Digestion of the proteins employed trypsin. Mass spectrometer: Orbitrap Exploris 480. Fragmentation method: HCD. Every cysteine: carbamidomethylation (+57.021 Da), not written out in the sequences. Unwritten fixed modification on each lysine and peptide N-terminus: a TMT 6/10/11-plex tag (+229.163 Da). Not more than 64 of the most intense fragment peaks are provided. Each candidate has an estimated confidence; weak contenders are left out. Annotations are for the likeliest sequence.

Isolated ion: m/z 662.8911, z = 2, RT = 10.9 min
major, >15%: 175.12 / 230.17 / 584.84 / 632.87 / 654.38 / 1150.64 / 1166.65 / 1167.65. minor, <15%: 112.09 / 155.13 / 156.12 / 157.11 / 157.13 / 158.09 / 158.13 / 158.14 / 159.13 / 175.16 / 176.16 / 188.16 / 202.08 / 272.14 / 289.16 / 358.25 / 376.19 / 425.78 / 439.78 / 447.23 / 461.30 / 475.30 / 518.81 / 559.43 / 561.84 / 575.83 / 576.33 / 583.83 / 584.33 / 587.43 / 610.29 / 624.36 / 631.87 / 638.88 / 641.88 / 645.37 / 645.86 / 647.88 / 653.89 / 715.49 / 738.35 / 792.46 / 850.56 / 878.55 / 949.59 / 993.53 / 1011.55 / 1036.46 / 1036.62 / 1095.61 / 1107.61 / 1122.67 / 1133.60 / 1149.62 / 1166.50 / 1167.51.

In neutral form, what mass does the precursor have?
The neutral mass is 1323.768 Da, from (m/z − 1.00728) × 2.

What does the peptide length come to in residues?
7 residues.

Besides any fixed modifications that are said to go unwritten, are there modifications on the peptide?
No, none to report.

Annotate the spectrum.
175.12 y1 +R
289.16 y2 +N
376.19 y3 +S
447.23 y4 +A
610.29 y5 +Y
738.35 y6 +Q
587.43 b1 +K
715.49 b2 +Q
878.55 b3 +Y
949.59 b4 +A
475.30 b4^2
1036.62 b5 +S
518.81 b5^2
575.83 b6^2 +N
157.11 y1-H2O
158.09 y1-NH3
272.14 y2-NH3
559.43 a1
850.56 a3
653.89 prec-H2O^2
654.38 prec-NH3^2
112.09 immonium R-NH3
230.17 whole tag

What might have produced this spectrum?
KQYASNR, 0.99

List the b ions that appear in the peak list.
b1, b2, b3, b4, b5 and b6.

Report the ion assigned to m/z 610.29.
m/z 610.29 is identified as y5, representing the last 5 residues (YASNR), charge 1+.